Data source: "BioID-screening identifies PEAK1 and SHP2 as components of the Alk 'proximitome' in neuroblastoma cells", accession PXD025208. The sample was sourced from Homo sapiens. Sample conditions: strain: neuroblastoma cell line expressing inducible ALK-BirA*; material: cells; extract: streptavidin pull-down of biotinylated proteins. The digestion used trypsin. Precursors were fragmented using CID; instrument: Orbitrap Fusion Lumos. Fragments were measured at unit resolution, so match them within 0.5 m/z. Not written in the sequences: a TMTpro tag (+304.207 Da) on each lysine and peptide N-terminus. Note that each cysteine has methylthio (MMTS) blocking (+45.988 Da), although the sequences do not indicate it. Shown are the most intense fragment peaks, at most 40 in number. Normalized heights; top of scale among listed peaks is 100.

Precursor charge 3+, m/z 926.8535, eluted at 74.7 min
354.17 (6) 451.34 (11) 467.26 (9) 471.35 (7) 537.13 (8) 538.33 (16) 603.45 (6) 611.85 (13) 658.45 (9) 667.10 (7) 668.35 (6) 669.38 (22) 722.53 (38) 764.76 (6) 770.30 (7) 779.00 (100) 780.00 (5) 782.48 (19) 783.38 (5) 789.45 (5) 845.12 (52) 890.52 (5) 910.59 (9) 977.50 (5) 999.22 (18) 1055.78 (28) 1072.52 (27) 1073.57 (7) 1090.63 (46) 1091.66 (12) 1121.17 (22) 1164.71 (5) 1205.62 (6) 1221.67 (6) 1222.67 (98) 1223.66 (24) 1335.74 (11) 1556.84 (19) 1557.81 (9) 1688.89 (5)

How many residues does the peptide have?
19 residues long.

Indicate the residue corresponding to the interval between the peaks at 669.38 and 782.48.
The interval measures 113.10 and matches leucine or isoleucine (L/I), residue mass 113.08.

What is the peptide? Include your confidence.
FSHLTSLPQQLPSQQLMSK
How sure: almost certain

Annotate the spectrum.
451.34: y1
538.33: y2
669.38: y3
782.48: y4
910.59: y5
1222.67: y8
611.85: y8^2
1335.74: y9
1688.89: y12
845.12: y12^2
789.45: b4
890.52: b5
977.50: b6
1090.63: b7
722.53: b10^2
1556.84: b11
779.00: b11^2
999.22: b15^2
1055.78: b16^2
1205.62: y8-NH3
1072.52: b7-H2O
658.45: b9^2 or b3-H2O
783.38: y4+i
1073.57: b7-H2O+i
1091.66: b7+i
1223.66: y8+i
1557.81: b11+i

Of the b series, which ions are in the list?
b4, b5, b6, b7, b10, b11, b15 and b16.

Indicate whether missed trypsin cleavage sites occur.
Missed sites: 0.